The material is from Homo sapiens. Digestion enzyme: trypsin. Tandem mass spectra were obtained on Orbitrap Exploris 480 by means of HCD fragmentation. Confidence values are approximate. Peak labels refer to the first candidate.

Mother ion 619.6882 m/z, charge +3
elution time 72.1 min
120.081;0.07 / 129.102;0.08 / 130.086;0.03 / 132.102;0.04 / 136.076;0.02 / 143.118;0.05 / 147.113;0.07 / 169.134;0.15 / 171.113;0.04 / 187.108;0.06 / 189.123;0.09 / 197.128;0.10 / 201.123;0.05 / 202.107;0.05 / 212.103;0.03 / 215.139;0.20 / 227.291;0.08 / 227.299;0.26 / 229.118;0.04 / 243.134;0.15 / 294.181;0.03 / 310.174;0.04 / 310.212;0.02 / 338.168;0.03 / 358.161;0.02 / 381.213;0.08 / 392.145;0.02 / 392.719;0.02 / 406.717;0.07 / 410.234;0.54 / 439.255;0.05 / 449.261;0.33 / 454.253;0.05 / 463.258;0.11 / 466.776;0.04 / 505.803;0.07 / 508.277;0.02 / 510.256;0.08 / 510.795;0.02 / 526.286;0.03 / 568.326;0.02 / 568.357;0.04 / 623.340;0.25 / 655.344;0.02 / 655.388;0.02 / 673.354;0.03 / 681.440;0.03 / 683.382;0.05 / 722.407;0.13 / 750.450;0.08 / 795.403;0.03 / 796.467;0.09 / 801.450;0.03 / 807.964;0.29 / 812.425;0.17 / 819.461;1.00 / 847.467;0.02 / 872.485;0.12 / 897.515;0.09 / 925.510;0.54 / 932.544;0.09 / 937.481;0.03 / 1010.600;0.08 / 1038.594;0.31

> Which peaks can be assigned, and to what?
120.081 imm F | 129.102 y1-H2O | 130.086 y1-NH3 | 143.118 int(GL-CO) | 147.113 y1 | 169.134 int(PV-CO) | 171.113 int(GL) | 197.128 int(PV) | 201.123 int(DL-CO) | 215.139 a2 | 229.118 int(DL) | 243.134 b2 | 294.181 y2 | 310.212 int(LPV) | 358.161 b3 | 381.213 y3 | 406.717 b7²⁺ | 410.234 y7²⁺ | 439.255 int(PVLE) | 454.253 b8-H2O²⁺ | 463.258 b8²⁺ | 466.776 y8²⁺ | 510.256 y4 | 510.795 b9-H2O²⁺ | 526.286 int(PVLES) | 568.326 b10²⁺ | 623.340 y5 | 673.354 int(PVLESF) | 722.407 y6 | 750.450 y13²⁺ | 795.403 b7-NH3 | 801.450 y7-H2O | 807.964 y14²⁺ | 812.425 b7 | 819.461 y7 | 847.467 b15-NH3²⁺ | 872.485 y15²⁺ | 897.515 a8 | 925.510 b8 | 932.544 y8 | 1010.600 a9 | 1038.594 b9

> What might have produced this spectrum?
LEDLRQGLLPVLESFK - 99%

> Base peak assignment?
m/z 819.461 is labelled y7, which refers to the last 7 residues (PVLESFK), charge 1+.